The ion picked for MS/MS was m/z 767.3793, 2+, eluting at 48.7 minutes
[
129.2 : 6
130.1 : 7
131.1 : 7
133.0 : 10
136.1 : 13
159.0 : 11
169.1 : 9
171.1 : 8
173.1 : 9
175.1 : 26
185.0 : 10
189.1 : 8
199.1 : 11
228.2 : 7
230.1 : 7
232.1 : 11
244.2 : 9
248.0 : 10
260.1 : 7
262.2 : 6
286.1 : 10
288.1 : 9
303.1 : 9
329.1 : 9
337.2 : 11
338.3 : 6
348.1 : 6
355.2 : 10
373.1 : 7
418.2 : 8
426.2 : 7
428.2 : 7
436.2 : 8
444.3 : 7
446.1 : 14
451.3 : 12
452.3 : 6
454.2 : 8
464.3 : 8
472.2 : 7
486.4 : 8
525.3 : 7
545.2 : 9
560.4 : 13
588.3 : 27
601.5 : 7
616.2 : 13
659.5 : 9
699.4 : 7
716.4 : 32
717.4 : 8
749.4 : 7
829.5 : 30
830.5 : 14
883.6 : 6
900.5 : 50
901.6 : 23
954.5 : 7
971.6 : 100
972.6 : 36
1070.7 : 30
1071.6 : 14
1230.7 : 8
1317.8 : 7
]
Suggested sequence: ESSC(+57.02)VAALQHYLR
Certainty: almost certain, 99%
Modified residues: carbamidomethylation on C4 | Molecular formula: C65H104N20O21S | Error: +2.3 ppm | Intensity explained: 67% | From protein: Uncharacterized protein (Tb08.5H5.720, Q57UI2) | Residues: 1083-1095 | Organism: Trypanosoma brucei | Observed mass: 1532.744 Da
Identified fragments: 136.1 immonium Y | 175.1 y1 | 189.1 a2 | 199.1 b2-H2O | 286.1 b3-H2O | 288.1 y2 | 436.2 a4 | 446.1 b4-H2O | 451.3 y3 | 464.3 b4 | 486.4 y8^2 | 545.2 b5-H2O | 588.3 y4 | 616.2 y10^2 or b6-H2O | 659.5 y11^2 | 699.4 y5-NH3 | 716.4 y5 | 717.4 y5 isotope | 829.5 y6 | 830.5 y6 isotope | 883.6 y7-NH3 | 900.5 y7 | 901.6 y7 isotope | 954.5 y8-NH3 | 971.6 y8 | 972.6 y8 isotope | 1070.7 y9 | 1071.6 y9 isotope | 1230.7 y10 | 1317.8 y11

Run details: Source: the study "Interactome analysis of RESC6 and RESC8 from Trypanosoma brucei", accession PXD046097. The sample analysed here came from Trypanosoma brucei. Sample details: strain: procyclic form 29-13; material: mitochondrial extract; extract: streptavidin pulldown of biotinylated proteins; genotype: RESC8-TurboID, RESC14 RNAi. Proteolysis: trypsin. Spectra were recorded on Orbitrap Fusion Lumos using HCD fragmentation. Fragment tolerance: 0.5 m/z.